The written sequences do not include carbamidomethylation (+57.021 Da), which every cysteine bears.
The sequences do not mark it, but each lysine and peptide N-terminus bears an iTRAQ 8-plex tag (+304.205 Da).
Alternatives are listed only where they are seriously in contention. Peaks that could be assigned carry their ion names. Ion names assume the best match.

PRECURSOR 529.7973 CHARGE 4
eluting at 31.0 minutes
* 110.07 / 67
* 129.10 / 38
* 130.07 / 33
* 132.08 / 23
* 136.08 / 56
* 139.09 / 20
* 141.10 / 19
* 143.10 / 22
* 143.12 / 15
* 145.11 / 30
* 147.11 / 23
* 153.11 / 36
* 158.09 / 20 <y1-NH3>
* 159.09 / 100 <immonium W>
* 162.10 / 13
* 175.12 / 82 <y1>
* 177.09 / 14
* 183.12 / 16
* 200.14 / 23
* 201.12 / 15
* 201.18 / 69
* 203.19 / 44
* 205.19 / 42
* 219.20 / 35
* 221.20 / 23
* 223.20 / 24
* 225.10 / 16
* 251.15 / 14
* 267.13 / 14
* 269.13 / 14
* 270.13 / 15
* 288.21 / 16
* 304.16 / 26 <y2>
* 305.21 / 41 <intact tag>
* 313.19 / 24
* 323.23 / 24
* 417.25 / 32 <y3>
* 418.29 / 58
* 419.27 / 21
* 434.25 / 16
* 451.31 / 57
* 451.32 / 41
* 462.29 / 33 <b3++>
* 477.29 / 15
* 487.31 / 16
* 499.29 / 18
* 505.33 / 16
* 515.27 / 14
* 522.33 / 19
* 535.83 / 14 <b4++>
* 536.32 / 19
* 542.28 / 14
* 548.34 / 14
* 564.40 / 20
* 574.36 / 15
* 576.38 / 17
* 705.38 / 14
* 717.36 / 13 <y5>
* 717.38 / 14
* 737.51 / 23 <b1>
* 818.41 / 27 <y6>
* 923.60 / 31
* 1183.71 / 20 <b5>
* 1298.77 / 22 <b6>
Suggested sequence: KGEFLDTWNIER (99%)
PTMs: only the fixed ones | Theoretical neutral mass: 2115.1574 Da | Share of listed intensity explained: 26% | Backbone bonds with an ion: 9 of 11 | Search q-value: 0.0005 | Organism: Felis catus | Measured neutral mass: 2115.160 Da

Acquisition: The sample under study is from Felis catus. Recorded for this sample: time: 7 days post-infection. Digestion: trypsin. Spectra from TripleTOF 5600.